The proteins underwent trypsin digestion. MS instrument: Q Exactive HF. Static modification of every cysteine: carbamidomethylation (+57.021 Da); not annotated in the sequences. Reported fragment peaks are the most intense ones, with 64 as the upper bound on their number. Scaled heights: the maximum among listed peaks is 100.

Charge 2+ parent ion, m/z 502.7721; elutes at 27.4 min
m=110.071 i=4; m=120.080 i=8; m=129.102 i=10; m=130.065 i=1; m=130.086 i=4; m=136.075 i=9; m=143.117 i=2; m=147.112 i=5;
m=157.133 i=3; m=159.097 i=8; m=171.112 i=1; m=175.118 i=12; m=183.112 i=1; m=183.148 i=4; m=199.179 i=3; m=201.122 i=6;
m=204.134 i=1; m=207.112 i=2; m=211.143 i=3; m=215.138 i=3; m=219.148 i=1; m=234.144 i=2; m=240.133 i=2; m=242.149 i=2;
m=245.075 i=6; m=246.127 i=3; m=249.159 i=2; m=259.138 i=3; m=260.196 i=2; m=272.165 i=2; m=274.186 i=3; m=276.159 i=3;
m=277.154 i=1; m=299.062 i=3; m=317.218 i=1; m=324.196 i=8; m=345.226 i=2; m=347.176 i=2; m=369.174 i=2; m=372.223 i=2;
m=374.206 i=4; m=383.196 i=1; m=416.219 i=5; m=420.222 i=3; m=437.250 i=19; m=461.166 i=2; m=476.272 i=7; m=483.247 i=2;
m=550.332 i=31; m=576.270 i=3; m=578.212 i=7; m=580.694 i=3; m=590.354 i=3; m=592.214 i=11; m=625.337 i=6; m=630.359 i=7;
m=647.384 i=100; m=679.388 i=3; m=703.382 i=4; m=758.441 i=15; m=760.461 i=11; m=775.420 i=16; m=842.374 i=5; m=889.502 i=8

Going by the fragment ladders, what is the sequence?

Since the precursor at m/z 502.7721 has charge 2+, its neutral mass is 1003.530 Da.

y ladder from the C-terminus, baseline water + proton = 19.018:
y1 175.118: +156.100 = R
y2 274.186: +99.068 = V
y3 437.250: +163.064 = Y
y4 550.332: +113.082 = L/I
y5 647.384: +97.052 = P
y6 760.461: +113.077 = L/I
End of the y ladder to MH+: 244.08 = perhaps D + E, or M(+15.99) + P (order unknown)

That gives [244.08]LPLYVR; these steps do not settle the rest. I and L are not distinguished.

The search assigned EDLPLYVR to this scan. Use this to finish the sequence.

ED accounts for the 244.08 gap (calc. 244.070).
Calculated mass 1003.534 Da; observed 1003.530 Da.

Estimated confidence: 0.99
Peak identities:
647.384  y5+
550.332  y4+
437.250  y3+
175.118  y1+
760.461  y6+
136.075  imm Y
324.196  y5++
630.359  y5-NH3+
245.075  b2+
374.206  int(PLY)
183.148  int(LP-CO)
211.143  int(LP)
420.222  y3-NH3+
274.186  y2+
249.159  int(LY-CO)
372.223  y6-NH3++
277.154  int(LY)